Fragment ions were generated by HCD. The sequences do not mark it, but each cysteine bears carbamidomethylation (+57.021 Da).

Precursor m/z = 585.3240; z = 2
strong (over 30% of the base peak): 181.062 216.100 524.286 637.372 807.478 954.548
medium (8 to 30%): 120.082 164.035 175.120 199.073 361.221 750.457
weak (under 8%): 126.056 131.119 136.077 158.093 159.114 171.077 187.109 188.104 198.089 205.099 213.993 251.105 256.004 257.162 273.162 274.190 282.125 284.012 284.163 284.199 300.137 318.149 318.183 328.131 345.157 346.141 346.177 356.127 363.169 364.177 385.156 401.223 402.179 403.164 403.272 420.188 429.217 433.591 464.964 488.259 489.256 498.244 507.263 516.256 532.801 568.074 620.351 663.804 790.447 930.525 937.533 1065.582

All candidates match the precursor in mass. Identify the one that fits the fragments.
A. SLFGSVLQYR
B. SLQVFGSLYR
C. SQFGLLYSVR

Option C. Matches (b and y ions) = 1 for A, 1 for B and 11 for C.

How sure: 0.99
Peak labels: 120.082 (immonium F) | 136.077 (immonium Y) | 158.093 (y1-NH3+) | 159.114 (int SV-CO) | 175.120 (y1+) | 187.109 (int SV) | 188.104 (a2+) | 198.089 (b2-H2O+) | 199.073 (b2-NH3+) | 205.099 (int FG) | 216.100 (b2+) | 251.105 (int YS) | 257.162 (y2-NH3+) | 274.190 (y2+) | 284.199 (int GLL) | 318.183 (int FGL) | 345.157 (b3-H2O+) | 346.141 (b3-NH3+) | 361.221 (y3+) | 363.169 (b3+) | 402.179 (b4-H2O+) | 403.164 (b4-NH3+) | 420.188 (b4+) | 507.263 (y4-NH3+) | 524.286 (y4+) | 532.801 (y9-H2O++) | 620.351 (y5-NH3+) | 637.372 (y5+) | 750.457 (y6+) | 790.447 (y7-NH3+) | 807.478 (y7+) | 954.548 (y8+) | 1065.582 (y9-NH3+)